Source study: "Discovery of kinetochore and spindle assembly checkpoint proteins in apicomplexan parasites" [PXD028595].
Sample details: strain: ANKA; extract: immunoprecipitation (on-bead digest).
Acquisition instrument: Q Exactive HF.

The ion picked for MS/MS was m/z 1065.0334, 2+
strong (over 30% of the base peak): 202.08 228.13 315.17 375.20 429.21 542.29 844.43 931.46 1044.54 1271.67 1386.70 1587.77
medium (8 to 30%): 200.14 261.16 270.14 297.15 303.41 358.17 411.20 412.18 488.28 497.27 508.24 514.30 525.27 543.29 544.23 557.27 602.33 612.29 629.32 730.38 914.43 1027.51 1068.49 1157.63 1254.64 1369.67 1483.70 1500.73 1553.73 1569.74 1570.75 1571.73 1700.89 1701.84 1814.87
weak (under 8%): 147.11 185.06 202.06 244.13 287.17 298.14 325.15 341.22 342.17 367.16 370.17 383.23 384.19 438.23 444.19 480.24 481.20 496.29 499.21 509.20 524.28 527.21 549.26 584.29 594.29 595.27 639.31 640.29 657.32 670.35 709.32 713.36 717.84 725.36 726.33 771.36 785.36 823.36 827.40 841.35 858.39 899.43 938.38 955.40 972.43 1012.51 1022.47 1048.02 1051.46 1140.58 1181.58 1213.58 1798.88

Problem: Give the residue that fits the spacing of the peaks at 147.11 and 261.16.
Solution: They sit 114.05 apart, and that matches asparagine (N) (residue mass 114.04).

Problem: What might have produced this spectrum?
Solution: SNINISNN(+0.98)NILSNQNLNNK, confident, 99%

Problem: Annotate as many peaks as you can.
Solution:
1587.77 → y14+
202.08 → b2+
931.46 → y8+
1044.54 → y9+
429.21 → b4+
542.29 → b5+
315.17 → b3+
1271.67 → y11+
375.20 → y3+
228.13 → int(NI)
1386.70 → y12+
844.43 → y7+
525.27 → b5-NH3+
1157.63 → y10+
1570.75 → y14-NH3+
1500.73 → y13+
602.33 → y5+
412.18 → b4-NH3+
488.28 → y4+
261.16 → y2+
200.14 → int(NI-CO)
730.38 → y6+
1571.73 → y14-NH3+ iso1
514.30 → a5+
914.43 → y8-NH3+
1027.51 → y9-NH3+
1369.67 → y12-NH3+
1483.70 → y13-NH3+
612.29 → b6-NH3+
1068.49 → b10-NH3+
629.32 → b6+
1569.74 → y14-H2O+
411.20 → b4-H2O+
297.15 → b3-H2O+
358.17 → y3-NH3+
543.29 → b5+ iso1
1254.64 → y11-NH3+
287.17 → a3+
827.40 → y7-NH3+
713.36 → y6-NH3+
524.28 → b5-H2O+
726.33 → b7-NH3+
298.14 → b3-NH3+
185.06 → b2-NH3+
725.36 → b7-H2O+
342.17 → int(NIN)
1012.51 → y18-H2O++
341.22 → int(INI)
147.11 → y1+
1181.58 → b11-NH3+
972.43 → b9+
444.19 → int(SNQN)
244.13 → y2-NH3+
858.39 → b8+

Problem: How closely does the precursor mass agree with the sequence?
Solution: Compared with the calculated m/z (1065.0327), the error amounts to +0.6 ppm.

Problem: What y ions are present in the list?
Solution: y1, y2, y3, y4, y5, y6, y7, y8, y9, y10, y11, y12, y13 and y14.

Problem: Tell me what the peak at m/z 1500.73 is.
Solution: The signal at m/z 1500.73 is annotated y13+: the last 13 residues (NNNILSNQNLNNK), charge 1+.